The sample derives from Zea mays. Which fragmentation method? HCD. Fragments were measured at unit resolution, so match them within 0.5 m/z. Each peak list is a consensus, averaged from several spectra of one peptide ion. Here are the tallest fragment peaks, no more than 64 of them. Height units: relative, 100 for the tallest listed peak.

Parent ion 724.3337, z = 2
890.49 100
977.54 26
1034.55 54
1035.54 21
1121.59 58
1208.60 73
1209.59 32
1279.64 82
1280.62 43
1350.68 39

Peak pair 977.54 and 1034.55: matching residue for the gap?
The residue matching the gap of 57.01 is glycine (G), residue mass 57.02.

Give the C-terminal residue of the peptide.
R = arginine.

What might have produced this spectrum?
PAASSGSPWYGPDR (prob. 0.99)

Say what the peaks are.
y(7) = 890.49; y(8) = 977.54; y(9) = 1034.55; y(9) M+1 = 1035.54; y(10) = 1121.59; y(11) = 1208.60; y(11) M+1 = 1209.59; y(12) = 1279.64; y(12) M+1 = 1280.62; y(13) = 1350.68

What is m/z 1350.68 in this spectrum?
You are looking at y(13) at m/z 1350.68, which corresponds to the last 13 residues (AASSGSPWYGPDR), charge 1+.

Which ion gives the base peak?
The peak at m/z 890.49 is y(7): the last 7 residues (PWYGPDR), charge 1+.

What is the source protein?
Chlorophyll a-b binding protein M9, chloroplastic (CAB-M9, P27497), residues 41 to 54.